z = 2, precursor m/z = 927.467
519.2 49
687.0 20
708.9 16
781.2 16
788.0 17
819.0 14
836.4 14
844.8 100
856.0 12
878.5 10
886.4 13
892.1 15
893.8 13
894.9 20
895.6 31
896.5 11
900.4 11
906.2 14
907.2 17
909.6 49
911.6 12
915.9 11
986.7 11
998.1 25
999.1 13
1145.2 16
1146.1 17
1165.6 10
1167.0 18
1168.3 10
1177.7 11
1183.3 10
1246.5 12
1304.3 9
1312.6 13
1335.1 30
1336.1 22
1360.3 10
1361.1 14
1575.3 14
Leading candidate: (tmtpro)-DVPAPDVFTNSQIM(ox) (99%)
Modified residues: a TMTpro tag on the N-terminus and oxidation on M14; Theoretical neutral mass: 1852.9202 Da; Matched intensity: 32%; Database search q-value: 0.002; Neutral mass: 1852.919 Da; Termini: one end was not made by the enzyme; Order not fixed by the main ion series: D1-V2, P3-A4, P5-V7, S11-Q12, I13-M14
Ion assignments: 519.2 [b2], 687.0 [b4], 708.9 [y6], 856.0 [y7], 998.1 [b7], 999.1 [b7 isotope], 1145.2 [b8], 1246.5 [b9], 1335.1 [y12], 1336.1 [y12 isotope], 1360.3 [b10], 1575.3 [b12]

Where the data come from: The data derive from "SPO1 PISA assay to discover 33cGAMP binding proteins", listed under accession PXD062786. Derived from Bacillus phage SPO1. Cleavage enzyme: trypsin. Instrument = Orbitrap Eclipse; fragmentation = CID. The fragment scans are low resolution (about ±0.5 m/z).